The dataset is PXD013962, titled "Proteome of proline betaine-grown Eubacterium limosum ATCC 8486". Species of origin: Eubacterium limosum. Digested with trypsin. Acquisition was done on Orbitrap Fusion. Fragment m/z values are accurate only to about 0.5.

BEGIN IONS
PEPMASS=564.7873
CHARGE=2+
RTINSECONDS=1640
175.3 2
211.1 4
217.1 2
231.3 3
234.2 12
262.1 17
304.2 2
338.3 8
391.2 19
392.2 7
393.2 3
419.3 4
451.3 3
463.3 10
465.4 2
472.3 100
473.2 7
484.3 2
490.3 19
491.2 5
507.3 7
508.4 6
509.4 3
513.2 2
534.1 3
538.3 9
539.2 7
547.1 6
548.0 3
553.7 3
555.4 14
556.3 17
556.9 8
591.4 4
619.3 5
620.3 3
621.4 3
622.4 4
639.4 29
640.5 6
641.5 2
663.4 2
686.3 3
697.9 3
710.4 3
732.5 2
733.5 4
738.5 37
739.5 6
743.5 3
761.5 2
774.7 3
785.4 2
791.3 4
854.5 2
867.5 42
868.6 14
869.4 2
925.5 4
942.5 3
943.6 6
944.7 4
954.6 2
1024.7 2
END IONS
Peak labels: y2 +YR 338.3, y3 +I 451.3, y4 +S 538.3, y5 +T 639.4, y6 +V 738.5, y7 +E 867.5, b2 +NF 262.1, b3 +E 391.2, b4 +V 490.3, b5 +T 591.4, b8 +SIY 954.6, y5-H2O 621.4, y5-NH3 622.4, b4-H2O 472.3, a2 234.2, b3 M+1 392.2, b4 M+1 491.2, y5 M+1 640.5, y6 M+1 739.5, y7 M+1 868.6
Best candidate: NFEVTSIYR
Confidence: 99%
PTMs: none
Elemental formula: C51H77N13O16
Precursor mass error: -1.0 ppm
Matched intensity: 65%
Bonds covered: 7 of 8
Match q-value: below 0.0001